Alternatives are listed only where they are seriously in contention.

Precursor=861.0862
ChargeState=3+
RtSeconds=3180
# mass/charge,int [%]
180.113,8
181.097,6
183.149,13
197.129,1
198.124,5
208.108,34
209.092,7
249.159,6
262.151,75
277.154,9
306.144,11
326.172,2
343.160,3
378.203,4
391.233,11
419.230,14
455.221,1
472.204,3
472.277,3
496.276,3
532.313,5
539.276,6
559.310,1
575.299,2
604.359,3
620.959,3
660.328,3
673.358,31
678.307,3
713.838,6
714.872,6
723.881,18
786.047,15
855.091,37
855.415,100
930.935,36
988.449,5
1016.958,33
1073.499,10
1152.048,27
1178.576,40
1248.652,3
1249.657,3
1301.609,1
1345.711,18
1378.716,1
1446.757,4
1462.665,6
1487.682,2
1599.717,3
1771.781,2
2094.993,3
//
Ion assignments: 262.15 y2+, 660.33 y6+, 539.28 y10++, 713.84 y13++, 930.94 y17++, 988.45 y18++, 1016.96 y19++, 1073.50 y20++, 1178.58 y22++, 786.05 y22+++, 208.11 b2-H2O+, 209.09 b2-NH3+, 306.14 b3-NH3+, 419.23 b4-NH3+, 532.31 b5-NH3+, 1301.61 b12-NH3+, 1487.68 b14-NH3+, 1152.05 b22-NH3++, 198.12 a2+, 855.42 precursor-NH3+++, 496.28 int(PLLGD)
Top candidate: QPPLLGDHPAEYGEGRGFPSVDSR
Estimated confidence: 90%
Modified residues: none
Precursor mass error: +0.4 ppm
Share of listed intensity explained: 67%
Bonds covered: 9 of 23
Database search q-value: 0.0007
From protein: Heterogeneous nuclear ribonucleoprotein L (Hnrnpl, G5E924)
Position in protein: 295-318
Organism: Mus musculus
Order not shown by the fragments: Q1-P2, P3-L4, H8-E11, Y12-E14, G15-F18, P19-D22, S23-R24
Apparently also in the isolation window: IYTPVEESSIGKFPR (2+), giving 277.15 b2+, 378.20 b3+, 604.36 y5+, 1248.65 y11+, 1345.71 y12+, 1446.76 y13+

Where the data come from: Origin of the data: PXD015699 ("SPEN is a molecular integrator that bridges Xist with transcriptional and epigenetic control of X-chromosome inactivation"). Species: Mus musculus. The digest was prepared with trypsin. Tandem mass spectra were obtained on Q Exactive HF-X by means of HCD fragmentation.